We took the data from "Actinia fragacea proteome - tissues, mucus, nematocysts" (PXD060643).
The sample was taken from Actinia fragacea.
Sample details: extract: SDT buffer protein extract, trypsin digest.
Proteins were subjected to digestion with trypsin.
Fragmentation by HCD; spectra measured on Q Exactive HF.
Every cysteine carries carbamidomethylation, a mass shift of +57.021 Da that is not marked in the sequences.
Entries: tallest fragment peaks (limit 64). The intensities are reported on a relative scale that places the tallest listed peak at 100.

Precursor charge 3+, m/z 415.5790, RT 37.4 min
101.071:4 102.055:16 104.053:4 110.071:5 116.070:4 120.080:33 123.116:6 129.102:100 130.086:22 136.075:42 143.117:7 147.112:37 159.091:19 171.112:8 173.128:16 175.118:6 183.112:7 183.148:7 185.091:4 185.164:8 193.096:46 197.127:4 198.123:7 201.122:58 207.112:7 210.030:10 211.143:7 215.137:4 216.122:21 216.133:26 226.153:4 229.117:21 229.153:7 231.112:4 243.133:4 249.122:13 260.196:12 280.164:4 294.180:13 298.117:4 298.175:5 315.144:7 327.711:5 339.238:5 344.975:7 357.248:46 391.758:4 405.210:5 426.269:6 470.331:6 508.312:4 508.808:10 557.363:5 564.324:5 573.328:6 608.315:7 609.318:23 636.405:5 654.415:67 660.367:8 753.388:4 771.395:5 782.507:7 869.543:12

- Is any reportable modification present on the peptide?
  No modification to report.

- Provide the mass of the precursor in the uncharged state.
  1243.715 Da, calculated as (m/z − 1.00728) × 3.

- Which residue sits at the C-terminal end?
  It is lysine (K).

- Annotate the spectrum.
  147.112 -> y1, 260.196 -> y2, 357.248 -> y3, 470.331 -> y4, 557.363 -> y5, 654.415 -> y6, 327.711 -> y6^2, 782.507 -> y7, 391.758 -> y7^2, 869.543 -> y8, 508.808 -> y9^2, 573.328 -> y10^2, 229.117 -> b2, 129.102 -> y1-H2O, 130.086 -> y1-NH3, 339.238 -> y3-H2O, 636.405 -> y6-H2O, 426.269 -> y8-H2O^2, 564.324 -> y10-H2O^2, 201.122 -> a2, 183.148 -> internal-LP-CO, 185.091 -> internal-PS, 198.123 -> internal-SK-H2O, 211.143 -> internal-LP, 216.133 -> internal-SK, 226.153 -> internal-KP, 280.164 -> internal-PSL-H2O, 298.175 -> internal-PSL, 508.312 -> internal-PSLPL, 102.055 -> imm(E), 120.080 -> imm(F)

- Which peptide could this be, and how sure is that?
  * VEFSKPSLPLK - 0.99

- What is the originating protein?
  SH3 domain-containing kinase-binding protein 1-like (LOC116303942, A0A6P8IQS6, Actinia tenebrosa), residues 54 to 64.

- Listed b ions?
  b2.